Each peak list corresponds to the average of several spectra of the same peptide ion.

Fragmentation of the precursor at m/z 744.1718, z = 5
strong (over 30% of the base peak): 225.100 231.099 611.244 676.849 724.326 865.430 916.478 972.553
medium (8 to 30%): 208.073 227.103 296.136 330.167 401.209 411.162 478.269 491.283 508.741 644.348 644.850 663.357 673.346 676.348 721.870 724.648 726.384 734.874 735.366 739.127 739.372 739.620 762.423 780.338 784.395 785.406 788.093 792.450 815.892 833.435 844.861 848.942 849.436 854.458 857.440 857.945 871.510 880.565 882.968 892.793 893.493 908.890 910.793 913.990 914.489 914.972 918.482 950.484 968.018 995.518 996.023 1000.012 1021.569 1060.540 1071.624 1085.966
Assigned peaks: [(231.099, "b(2)"), (1085.966, "y(19)++"), (844.861, "y(15)++"), (508.741, "y(9)++"), (780.338, "y(14)++"), (880.565, "b(8)"), (908.890, "y(16)++")]
Top hit: TELVKVPLPVVAQTAPEQQEENNADNRDNGGMPR
Confidence: 60%

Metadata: The sample material stems from Escherichia coli. Dissociation method: HCD.